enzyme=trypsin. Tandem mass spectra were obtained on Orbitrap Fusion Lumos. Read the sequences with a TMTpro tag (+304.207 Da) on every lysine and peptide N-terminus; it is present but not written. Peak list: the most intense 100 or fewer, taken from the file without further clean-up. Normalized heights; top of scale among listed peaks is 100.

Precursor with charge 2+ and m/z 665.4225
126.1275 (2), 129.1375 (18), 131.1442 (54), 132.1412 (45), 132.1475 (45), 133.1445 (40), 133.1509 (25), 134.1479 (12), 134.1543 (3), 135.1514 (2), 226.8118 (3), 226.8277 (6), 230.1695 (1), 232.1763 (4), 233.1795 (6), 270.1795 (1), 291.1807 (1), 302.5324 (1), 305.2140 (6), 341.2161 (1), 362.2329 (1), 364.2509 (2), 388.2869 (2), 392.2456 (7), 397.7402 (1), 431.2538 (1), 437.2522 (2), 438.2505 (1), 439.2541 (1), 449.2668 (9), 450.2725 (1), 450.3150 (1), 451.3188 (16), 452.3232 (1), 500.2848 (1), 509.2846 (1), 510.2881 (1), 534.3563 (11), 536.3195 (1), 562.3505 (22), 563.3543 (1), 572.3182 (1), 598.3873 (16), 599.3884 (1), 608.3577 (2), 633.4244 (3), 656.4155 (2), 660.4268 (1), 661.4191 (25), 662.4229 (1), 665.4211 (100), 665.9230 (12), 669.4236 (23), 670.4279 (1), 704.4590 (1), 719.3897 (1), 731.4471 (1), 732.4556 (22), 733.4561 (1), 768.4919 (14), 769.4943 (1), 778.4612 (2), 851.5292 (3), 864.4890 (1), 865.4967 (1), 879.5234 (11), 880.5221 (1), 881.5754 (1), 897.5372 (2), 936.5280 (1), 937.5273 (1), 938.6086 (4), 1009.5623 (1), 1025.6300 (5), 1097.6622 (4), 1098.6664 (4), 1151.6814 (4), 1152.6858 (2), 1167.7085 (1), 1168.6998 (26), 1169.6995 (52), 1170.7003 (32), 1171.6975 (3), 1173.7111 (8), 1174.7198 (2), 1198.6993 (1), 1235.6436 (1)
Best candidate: SGIVAFK, 0.99
Modified residues: only the fixed ones; Formula: C50[13C]14H106N10[15N]4O15; Precursor error: -0.7 ppm; Intensity explained: 74%; Cleavages seen: 6 of 6
Fragment annotation: 126.1275 reporter ion, 129.1375 reporter ion, 131.1442 reporter ion, 132.1412 reporter ion, 132.1475 reporter ion, 133.1445 reporter ion, 133.1509 reporter ion, 134.1479 reporter ion, 134.1543 reporter ion, 135.1514 reporter ion, 270.1795 GIV internal, 305.2140 intact tag, 341.2161 GIVA internal, 364.2509 a(1), 392.2456 b(1), 431.2538 b(2)-H2O, 449.2668 b(2), 450.2725 b(2) M+1, 451.3188 y(1), 452.3232 y(1) M+1, 534.3563 a(3), 562.3505 b(3), 563.3543 b(3) M+1, 598.3873 y(2), 599.3884 y(2) M+1, 633.4244 a(4), 656.4155 precursor-H2O²⁺, 661.4191 b(4), 662.4229 b(4) M+1, 665.4211 precursor²⁺, 665.9230 precursor²⁺ M+1, 669.4236 y(3), 670.4279 y(3) M+1, 704.4590 a(5), 732.4556 b(5), 733.4561 b(5) M+1, 768.4919 y(4), 769.4943 y(4) M+1, 851.5292 a(6), 879.5234 b(6), 880.5221 b(6) M+1, 881.5754 y(5)